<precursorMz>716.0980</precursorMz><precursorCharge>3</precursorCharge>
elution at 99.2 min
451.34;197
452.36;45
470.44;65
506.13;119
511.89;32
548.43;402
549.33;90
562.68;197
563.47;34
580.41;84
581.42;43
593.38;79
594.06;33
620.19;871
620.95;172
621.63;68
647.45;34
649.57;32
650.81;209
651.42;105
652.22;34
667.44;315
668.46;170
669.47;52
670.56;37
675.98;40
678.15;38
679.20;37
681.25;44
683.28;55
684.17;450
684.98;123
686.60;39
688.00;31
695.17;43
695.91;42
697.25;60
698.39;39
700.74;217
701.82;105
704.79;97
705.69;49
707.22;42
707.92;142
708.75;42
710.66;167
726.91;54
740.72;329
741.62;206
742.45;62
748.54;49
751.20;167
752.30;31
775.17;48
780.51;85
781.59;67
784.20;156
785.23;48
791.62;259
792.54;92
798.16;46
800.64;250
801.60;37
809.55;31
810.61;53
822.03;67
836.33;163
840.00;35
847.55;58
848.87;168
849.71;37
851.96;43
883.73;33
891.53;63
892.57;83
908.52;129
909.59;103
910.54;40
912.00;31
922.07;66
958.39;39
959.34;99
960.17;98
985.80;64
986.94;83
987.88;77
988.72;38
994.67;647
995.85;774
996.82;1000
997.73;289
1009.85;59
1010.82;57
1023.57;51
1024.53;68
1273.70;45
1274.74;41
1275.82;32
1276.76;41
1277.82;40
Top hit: (tmtpro)-K(tmtpro)TTALDQLSEK(tmtpro) (prob. 99%)
Modifications: a TMTpro tag on the N-terminus, a TMTpro tag on K1 and a TMTpro tag on K11
Formula: C76[13C]21H167N17[15N]6O29
Calculated monoisotopic mass: 2145.2827 Da
Precursor error: -4.9 ppm
Intensity explained: 28%
Cleavages seen: 7 of 10
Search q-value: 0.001
Source protein: Centromere protein F (CENPF, P49454)
Protein positions: 1973-1983
Species: Homo sapiens
Observed mass: 2145.272 Da
Residues whose order the peaks leave open: K1-A4
Fragment ions: 451.34 = y1, 452.36 = y1 13C, 506.13 = b4^2+, 562.68 = b5^2+, 580.41 = y2, 581.42 = y2 13C, 620.19 = b6^2+, 667.44 = y3, 668.46 = y3 13C, 684.17 = b7^2+, 740.72 = b8^2+, 780.51 = y4, 784.20 = b9^2+, 810.61 = a2, 848.87 = b10^2+, 908.52 = y5, 1023.57 = y6

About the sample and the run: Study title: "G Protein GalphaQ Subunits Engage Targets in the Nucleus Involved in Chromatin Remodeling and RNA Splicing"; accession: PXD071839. The biological source of the sample is Homo sapiens. The sample: strain: HEK293A; material: cells; extract: streptavidin pulldown of biotinylated proteins; multiplexed conditions: Galphaq(Q209L)-TurboID, Galphaq(wild type)-TurboID, TurboID-CaaX control. Digestion protease: trypsin. MS2 spectra: CID, acquired on Orbitrap Fusion. Fragment masses are of low resolution, good to about 0.5 m/z.